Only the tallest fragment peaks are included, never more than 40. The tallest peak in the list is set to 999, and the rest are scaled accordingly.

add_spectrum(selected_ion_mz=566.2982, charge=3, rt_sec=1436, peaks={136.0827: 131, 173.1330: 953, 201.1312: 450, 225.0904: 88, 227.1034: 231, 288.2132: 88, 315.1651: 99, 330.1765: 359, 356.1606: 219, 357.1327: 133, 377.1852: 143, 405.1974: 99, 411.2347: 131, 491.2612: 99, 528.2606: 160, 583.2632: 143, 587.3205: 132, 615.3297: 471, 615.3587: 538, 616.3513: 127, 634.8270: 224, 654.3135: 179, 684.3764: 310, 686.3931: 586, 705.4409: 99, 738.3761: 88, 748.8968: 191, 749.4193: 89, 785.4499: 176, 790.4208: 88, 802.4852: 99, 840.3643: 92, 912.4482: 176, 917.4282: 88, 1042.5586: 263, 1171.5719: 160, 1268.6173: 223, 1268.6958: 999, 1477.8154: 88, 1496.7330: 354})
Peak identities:
* 615.3587 = y(6)+
* 686.3931 = y(7)+ +A
* 785.4499 = y(8)+ +V
* 1042.5586 = y(11)+ +EGA
* 1171.5719 = y(12)+ +E
* 1268.6173 = y(13)+ +P
* 634.8270 = y(13)++
* 684.3764 = y(14)++ +V
* 1496.7330 = y(15)+ +E
* 748.8968 = y(15)++
* 201.1312 = b(2)+ +TV
* 330.1765 = b(3)+ +E
* 912.4482 = b(9)+
* 315.1651 = y(3)-H2O+
* 411.2347 = b(4)-H2O+
* 173.1330 = a(2)+
* 227.1034 = int. PE
* 616.3513 = y(6)+ M+1
Shortlist: {"TVEVPEEGAVAPGKGEK": 0.99}
Share of listed intensity explained: 59%
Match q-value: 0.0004
Protein match: Ras-related protein RIC2 (B6T0Y1)
Protein positions: 186-202
Organism: Zea mays
Precursor neutral mass: 1695.873 Da

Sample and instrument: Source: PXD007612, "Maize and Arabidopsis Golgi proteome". Organisms in this study: Arabidopsis thaliana and Zea mays. The protease used was trypsin. Instrument of acquisition: TripleTOF 5600.